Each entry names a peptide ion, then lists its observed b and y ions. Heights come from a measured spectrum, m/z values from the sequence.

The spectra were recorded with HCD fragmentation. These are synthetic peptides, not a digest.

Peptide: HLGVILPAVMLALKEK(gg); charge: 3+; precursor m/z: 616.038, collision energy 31
251.150 90 b2
261.156 160 y1
308.172 30 b3
317.208 70 b6^2
365.734 310 b7^2
390.198 110 y2
401.253 330 b8^2
407.240 60 b4
408.253 50 y6^2
450.787 380 b9^2
473.773 60 y7^2
516.307 90 b10^2
518.293 390 y3
520.324 240 b5
572.849 100 b11^2
607.352 100 y10^2
631.377 549 y4
633.408 699 b6
702.414 999 y5
801.498 719 b8
815.499 639 y6
900.567 689 b9
946.539 370 y7
1031.607 370 b10
1045.607 60 y8
1116.645 40 y9
1213.697 50 y10

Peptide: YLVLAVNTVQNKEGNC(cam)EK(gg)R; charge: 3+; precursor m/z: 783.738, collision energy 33
175.119 160 y1
277.155 999 b2
376.223 320 b3
417.257 90 y2
567.770 40 y8^2
624.791 80 y9^2
688.820 50 y10^2
706.330 70 y4
738.355 110 y11^2
788.878 160 y12^2
820.373 70 y5
845.900 350 y13^2
877.394 400 y6
895.434 330 y14^2
930.953 569 y15^2
987.495 539 y16^2
1006.437 350 y7
1037.029 470 y17^2
1093.571 50 y18^2
1134.532 150 y8
1248.575 200 y9
1376.634 260 y10
1475.702 90 y11

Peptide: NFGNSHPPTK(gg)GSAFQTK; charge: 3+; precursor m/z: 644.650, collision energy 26
147.113 20 y1
248.160 20 y2
262.119 110 b2
319.140 20 b3
490.762 10 y8^2
523.287 20 y4
589.812 10 y10^2
594.325 10 y5
638.338 200 y11^2
657.274 10 b6
681.357 20 y6
706.868 30 y12^2
738.378 90 y7
750.384 60 y13^2
807.405 120 y14^2
835.916 999 y15^2
909.450 80 y16^2
1178.616 10 y10
1275.669 70 y11

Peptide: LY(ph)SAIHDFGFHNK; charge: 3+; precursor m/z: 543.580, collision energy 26
147.113 240 y1
261.156 490 y2
357.121 390 b2
383.170 400 b6^2
398.215 70 y3
432.704 70 y7^2
440.684 719 b7^2
501.233 250 y8^2
515.190 200 b4
602.305 260 y5
628.274 200 b5
636.810 879 y11^2
684.792 230 b11^2
741.814 190 b12^2
749.373 320 y6
758.324 999 y12^2
864.400 390 y7
1231.518 60 b10

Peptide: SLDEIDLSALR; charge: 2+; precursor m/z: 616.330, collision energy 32
175.119 120 y1
201.123 380 b2
288.203 40 y2
316.150 320 b3
359.240 70 y3
445.193 210 b4
446.272 250 y4
558.277 20 b5
559.356 400 y5
673.304 20 b6
674.383 959 y6
787.467 529 y7
916.510 340 y8
1031.537 999 y9

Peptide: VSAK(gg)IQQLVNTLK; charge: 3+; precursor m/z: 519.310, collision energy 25
147.113 150 y1
187.108 370 b2
260.197 60 y2
287.682 40 y5^2
307.187 100 b5^2
361.245 50 y3
371.216 260 b6^2
435.246 280 b7^2
472.282 130 y8^2
475.287 350 y4
491.788 110 b8^2
500.283 260 b4
528.824 60 y9^2
574.356 999 y5
613.367 350 b5
649.893 200 y10^2
685.412 649 y11^2
687.440 749 y6
728.928 889 y12^2
741.425 140 b6
815.499 729 y7
869.484 230 b7
943.557 150 y8
982.568 60 b8
1056.641 100 y9

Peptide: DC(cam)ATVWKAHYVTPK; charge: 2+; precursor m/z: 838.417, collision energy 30
147.113 140 y1
244.166 999 y2
276.065 280 b2
345.213 360 y3
347.102 180 b3
444.282 40 y4
448.150 220 b4
535.248 80 b9^2
547.218 60 b5
565.311 40 y9^2
607.345 110 y5
614.846 40 y10^2
616.779 40 b10^2
665.369 50 y11^2
666.314 30 b11^2
700.888 50 y12^2
716.838 40 b12^2
733.297 70 b6
744.404 110 y6
780.903 110 y13^2
815.441 210 y7
932.429 100 b8
943.536 200 y8
1069.488 60 b9
1129.615 370 y9
1228.684 130 y10
1232.552 60 b10
1329.731 70 y11
1331.620 120 b11
1400.769 40 y12
1432.668 130 b12

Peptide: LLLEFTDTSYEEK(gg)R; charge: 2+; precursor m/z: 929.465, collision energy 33
175.119 150 y1
227.175 999 b2
340.259 220 b3
417.257 220 y2
469.302 130 b4
546.299 170 y3
616.370 20 b5
621.784 40 y9^2
675.342 160 y4
695.318 50 y10^2
816.381 30 y12^2
838.405 260 y5
925.437 480 y6
1026.485 659 y7
1141.512 669 y8
1242.560 989 y9
1389.628 859 y10
1518.671 430 y11
1631.755 170 y12

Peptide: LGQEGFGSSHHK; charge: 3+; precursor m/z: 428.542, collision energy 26
147.113 60 y1
171.113 150 b2
284.172 110 y2
298.151 20 y5^2
299.171 50 b3
326.662 70 y6^2
400.196 40 y7^2
421.231 40 y3
428.214 30 b4
428.707 180 y8^2
485.235 60 b5
493.228 210 y9^2
508.263 50 y4
557.257 110 y10^2
569.257 30 b11^2
585.768 999 y11^2
595.295 80 y5
652.316 300 y6
799.385 70 y7
856.406 180 y8
985.449 130 y9

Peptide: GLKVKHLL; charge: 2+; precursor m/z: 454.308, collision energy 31
132.102 150 y1
171.113 240 b2
245.186 579 y2
299.208 170 b3
332.219 200 b6^2
369.255 929 y6^2
382.245 999 y3
388.761 829 b7^2
398.276 749 b4
425.797 160 y7^2
510.340 490 y4
526.371 150 b5
609.408 849 y5
663.430 330 b6
737.503 789 y6
776.514 100 b7